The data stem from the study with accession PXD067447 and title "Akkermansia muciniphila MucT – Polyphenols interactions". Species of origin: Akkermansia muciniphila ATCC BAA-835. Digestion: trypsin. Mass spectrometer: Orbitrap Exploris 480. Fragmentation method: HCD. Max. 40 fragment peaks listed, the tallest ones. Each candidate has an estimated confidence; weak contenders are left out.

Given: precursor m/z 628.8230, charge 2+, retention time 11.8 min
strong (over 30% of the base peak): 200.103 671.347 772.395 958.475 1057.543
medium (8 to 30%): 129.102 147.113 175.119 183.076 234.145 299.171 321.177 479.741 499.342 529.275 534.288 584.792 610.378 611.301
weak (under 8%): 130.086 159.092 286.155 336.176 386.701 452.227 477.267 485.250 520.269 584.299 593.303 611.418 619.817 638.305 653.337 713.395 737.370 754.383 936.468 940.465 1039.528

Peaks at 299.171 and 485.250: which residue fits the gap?
The peaks are 186.079 apart, matching tryptophan (W) with residue mass 186.079.

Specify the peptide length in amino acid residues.
12 residues long.

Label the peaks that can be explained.
y(1) at 147.113; y(2) at 234.145; y(3) at 321.177; y(5) at 477.267; y(6) at 534.288; y(7) at 671.347; y(7)++ at 336.176; y(8) at 772.395; y(8)++ at 386.701; y(9) at 958.475; y(9)++ at 479.741; y(10) at 1057.543; y(10)++ at 529.275; y(11)++ at 593.303; b(2) at 200.103; b(3) at 299.171; b(4) at 485.250; b(9) at 936.468; y(1)-H2O at 129.102; y(1)-NH3 at 130.086; y(7)-H2O at 653.337; y(8)-H2O at 754.383; y(9)-H2O at 940.465; y(10)-H2O at 1039.528; y(10)-H2O++ at 520.269; y(11)-H2O++ at 584.299; y(11)-NH3++ at 584.792; b(2)-NH3 at 183.076; p-H2O++ at 619.817; int VW at 286.155; imm W at 159.092

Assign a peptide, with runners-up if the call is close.
AQVWTHGGVSSK (confidence 0.99)

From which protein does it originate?
beta-N-acetylhexosaminidase (Amuc_1032, B2UQX3), residues 233 to 244.